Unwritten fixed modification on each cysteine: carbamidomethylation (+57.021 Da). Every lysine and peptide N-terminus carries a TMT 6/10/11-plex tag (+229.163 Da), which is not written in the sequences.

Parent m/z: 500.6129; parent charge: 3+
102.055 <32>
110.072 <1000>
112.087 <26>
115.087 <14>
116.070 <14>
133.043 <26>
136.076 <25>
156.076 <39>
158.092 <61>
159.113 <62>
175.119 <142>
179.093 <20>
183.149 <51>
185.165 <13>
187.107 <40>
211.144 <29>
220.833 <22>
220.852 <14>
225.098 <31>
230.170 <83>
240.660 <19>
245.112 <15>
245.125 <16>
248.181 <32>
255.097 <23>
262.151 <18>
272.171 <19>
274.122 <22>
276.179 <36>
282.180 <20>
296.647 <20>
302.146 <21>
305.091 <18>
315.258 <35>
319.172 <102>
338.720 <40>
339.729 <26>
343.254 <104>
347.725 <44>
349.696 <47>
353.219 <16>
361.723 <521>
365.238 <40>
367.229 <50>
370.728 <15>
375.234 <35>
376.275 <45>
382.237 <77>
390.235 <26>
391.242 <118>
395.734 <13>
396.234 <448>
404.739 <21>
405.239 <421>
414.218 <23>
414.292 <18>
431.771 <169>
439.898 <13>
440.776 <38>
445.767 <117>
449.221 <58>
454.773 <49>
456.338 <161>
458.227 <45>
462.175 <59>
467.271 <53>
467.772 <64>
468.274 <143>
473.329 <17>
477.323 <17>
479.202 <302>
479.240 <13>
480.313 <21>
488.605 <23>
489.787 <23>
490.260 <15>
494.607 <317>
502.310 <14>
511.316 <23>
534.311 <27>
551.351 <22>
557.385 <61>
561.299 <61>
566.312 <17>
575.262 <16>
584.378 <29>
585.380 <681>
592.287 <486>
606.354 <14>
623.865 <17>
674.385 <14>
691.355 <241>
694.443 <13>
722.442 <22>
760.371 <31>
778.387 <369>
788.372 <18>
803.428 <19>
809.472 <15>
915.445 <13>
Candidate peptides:
- ILEHSVLCGSR 99%
PTMs: only the fixed ones | Calculated monoisotopic mass: 1498.8129 Da | Precursor mass error: +2.7 ppm | Intensity explained: 77% | Bond coverage: 10 of 10 | Observed mass: 1498.817 Da | Termini: one end was not made by the enzyme
Ion assignments: H immonium (110.072) | b3 (585.380) | b4^2+ (361.723) | y5 (592.287) | b5-H2O^2+ (396.234) | b5^2+ (405.239) | y7 (778.387) | p-H2O^3+ (494.607) | y4 (479.202) | y6 (691.355) | b2 (456.338) | y1 (175.119) | b6-H2O^2+ (445.767) | b1 (343.254) | y3 (319.172) | intact tag (230.170) | internal SV-CO (159.113) | y1-NH3 (158.092) | a3 (557.385) | y4-NH3 (462.175) | y8-H2O^2+ (449.221) | b6^2+ (454.773) | y8^2+ (458.227) | internal SV (187.107) | a1 (315.258) | E immonium (102.055) | internal HS (225.098) | y7-H2O (760.371) | C(cam) immonium (133.043) | R-NH3 immonium (112.087) | b7^2+ (511.316) | b4 (722.442) | internal LC (274.122) | y3-NH3 (302.146) | y5^2+ (296.647) | y2 (262.151) | internal CGS (305.091) | y2-NH3 (245.125) | y5-NH3 (575.262) | b5 (809.472) | b7-H2O^2+ (502.310) | a4 (694.443) | y8 (915.445)

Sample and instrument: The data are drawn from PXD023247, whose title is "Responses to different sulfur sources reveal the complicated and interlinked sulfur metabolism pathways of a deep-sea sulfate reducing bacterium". This one is from Oceanidesulfovibrio marinus. Experimental condition: run type: fraction series; strain: CS1; material: cells. The enzyme used for digestion was trypsin. Instrument and fragmentation method: Q Exactive Plus, HCD.